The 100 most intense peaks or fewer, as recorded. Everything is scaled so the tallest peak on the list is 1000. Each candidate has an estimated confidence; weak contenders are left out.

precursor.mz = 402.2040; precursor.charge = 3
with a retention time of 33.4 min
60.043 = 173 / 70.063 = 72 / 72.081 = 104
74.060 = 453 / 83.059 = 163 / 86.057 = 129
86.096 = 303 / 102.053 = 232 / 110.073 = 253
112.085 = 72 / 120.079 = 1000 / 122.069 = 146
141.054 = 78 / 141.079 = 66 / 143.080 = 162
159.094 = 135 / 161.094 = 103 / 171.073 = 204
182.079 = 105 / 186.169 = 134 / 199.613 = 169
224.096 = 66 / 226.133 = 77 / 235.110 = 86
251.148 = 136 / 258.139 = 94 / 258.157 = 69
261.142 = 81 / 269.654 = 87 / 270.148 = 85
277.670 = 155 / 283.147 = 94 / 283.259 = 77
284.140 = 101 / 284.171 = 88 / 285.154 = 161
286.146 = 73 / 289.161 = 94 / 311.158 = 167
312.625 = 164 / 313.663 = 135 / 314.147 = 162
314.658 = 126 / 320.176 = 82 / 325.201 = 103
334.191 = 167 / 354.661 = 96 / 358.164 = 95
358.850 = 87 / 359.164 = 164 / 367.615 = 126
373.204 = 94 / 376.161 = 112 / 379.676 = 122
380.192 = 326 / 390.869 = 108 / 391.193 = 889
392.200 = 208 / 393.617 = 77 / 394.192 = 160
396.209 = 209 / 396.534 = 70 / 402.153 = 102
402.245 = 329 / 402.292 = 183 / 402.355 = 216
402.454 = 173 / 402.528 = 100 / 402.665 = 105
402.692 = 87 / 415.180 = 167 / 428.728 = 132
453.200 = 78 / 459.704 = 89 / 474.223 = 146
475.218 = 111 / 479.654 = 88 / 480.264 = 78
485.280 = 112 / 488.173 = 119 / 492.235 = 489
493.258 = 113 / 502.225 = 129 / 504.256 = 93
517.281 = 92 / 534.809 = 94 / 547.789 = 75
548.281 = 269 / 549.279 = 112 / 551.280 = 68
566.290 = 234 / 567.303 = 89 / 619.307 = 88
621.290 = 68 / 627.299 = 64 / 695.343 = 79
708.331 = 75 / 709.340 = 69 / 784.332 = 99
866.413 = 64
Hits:
- LHEVSFTSER (98%)
Modified residues: none | Elemental formula: C52H81N15O18 | Calculated monoisotopic mass: 1203.5884 Da | Backbone bonds with an ion: 5 of 9 | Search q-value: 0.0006 | Measured neutral mass: 1203.590 Da | Residues whose order the peaks leave open: L1-H2, V4-S5, S8-R10
What each peak is: 60.043 immonium S, 72.081 immonium V, 74.060 immonium T, 86.096 immonium L/I, 102.053 immonium E, 110.073 immonium H, 112.085 immonium R-NH3, 120.079 immonium F, 251.148 b(2), 286.146 y(2)-H2O, 354.661 y(6)-H2O(2+), 380.192 b(3), 391.193 y(3), 392.200 y(3) 13C, 474.223 y(4)-H2O, 475.218 y(4)-NH3, 492.235 y(4), 548.281 b(5)-H2O, 549.279 b(5)-H2O 13C, 566.290 b(5), 621.290 y(5)-H2O, 695.343 b(6)-H2O, 708.331 y(6)-H2O, 709.340 y(6)-H2O 13C

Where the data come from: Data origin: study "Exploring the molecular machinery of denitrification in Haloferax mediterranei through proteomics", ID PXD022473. Sample origin: Haloferax mediterranei ATCC 33500. The sample: strain: R-4 (ATCC 33500); material: membrane fraction (detergent micelles); genotype: wild type; treatment: anaerobic with 50 mM nitrate (denitrifying); time: 6 days anaerobic incubation; medium: 20% salt water with 0.5% yeast extract; extract: Triton X-100 solubilised membrane proteins; method: reversed-phase peptide LC, positive ESI QTOF, Auto MS/MS. The sample was digested using trypsin. For these spectra the fragmentation method was CID.